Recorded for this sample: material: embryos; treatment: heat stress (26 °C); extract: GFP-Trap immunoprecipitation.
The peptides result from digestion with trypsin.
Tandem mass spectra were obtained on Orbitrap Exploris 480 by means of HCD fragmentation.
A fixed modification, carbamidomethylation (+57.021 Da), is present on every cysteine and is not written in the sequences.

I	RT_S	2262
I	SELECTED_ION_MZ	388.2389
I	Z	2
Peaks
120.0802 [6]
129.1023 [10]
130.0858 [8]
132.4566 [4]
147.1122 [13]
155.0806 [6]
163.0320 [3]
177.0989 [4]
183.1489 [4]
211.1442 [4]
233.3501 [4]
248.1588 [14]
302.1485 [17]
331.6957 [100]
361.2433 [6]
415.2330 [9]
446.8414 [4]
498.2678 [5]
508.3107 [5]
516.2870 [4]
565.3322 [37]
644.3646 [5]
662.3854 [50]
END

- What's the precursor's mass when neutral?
  A neutral mass of 774.463 Da follows from (m/z − 1.00728) × 2.

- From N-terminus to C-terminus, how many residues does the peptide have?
  7 amino acid residues.

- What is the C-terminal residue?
  Lysine, i.e. K.

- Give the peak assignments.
  147.11 = y1 | 248.16 = y2 | 361.24 = y3 | 508.31 = y4 | 565.33 = y5 | 662.39 = y6 | 331.70 = y6(2+) | 211.14 = b2 | 415.23 = b4 | 129.10 = y1-H2O | 130.09 = y1-NH3 | 183.15 = a2 | 155.08 = int(PG) | 302.15 = int(PGF) | 120.08 = F immonium

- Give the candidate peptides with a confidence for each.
  - LPGFLTK (prob. 99%)

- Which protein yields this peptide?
  Acyl-CoA-binding domain-containing protein 6 (acbp-5, Q9XVJ0), residues 39 to 45.

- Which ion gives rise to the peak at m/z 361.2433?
  The identity of the m/z 361.2433 peak is y3: the last 3 residues (LTK), charge 1+.